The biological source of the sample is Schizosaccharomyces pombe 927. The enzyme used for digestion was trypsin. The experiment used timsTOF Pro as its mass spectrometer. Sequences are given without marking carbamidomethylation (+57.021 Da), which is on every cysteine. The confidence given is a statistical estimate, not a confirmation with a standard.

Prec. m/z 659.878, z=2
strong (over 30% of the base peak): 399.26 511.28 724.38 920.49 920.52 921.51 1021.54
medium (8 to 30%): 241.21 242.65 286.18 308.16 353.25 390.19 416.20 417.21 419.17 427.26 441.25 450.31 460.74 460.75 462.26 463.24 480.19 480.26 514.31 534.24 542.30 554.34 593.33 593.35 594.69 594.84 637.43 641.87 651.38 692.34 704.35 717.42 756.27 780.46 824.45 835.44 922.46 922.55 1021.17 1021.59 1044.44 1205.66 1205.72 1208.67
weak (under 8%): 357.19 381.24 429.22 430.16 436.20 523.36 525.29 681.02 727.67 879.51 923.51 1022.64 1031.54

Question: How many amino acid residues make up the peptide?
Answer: Length: 12 residues.

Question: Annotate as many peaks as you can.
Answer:
480.26,y4
593.33,y5 +I
724.38,y6 +M
920.49,y8 +PV
460.75,y8^2
1021.54,y9 +T
511.28,y9^2
1205.66,y11 +AL
399.26,b4
381.24,b4-18
286.18,internal-ALT
441.25,internal-PVMI

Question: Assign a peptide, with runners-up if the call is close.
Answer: LALTPVMIASFR
Posterior probability: 0.99

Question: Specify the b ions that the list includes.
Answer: b4.

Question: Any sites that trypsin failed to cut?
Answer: Zero.

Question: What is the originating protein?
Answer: Mitochondrial inner membrane protein oxa1-1 (oxa101, O14300), residues 99 to 110.

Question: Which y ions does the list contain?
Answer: y4, y5, y6, y8, y9 and y11.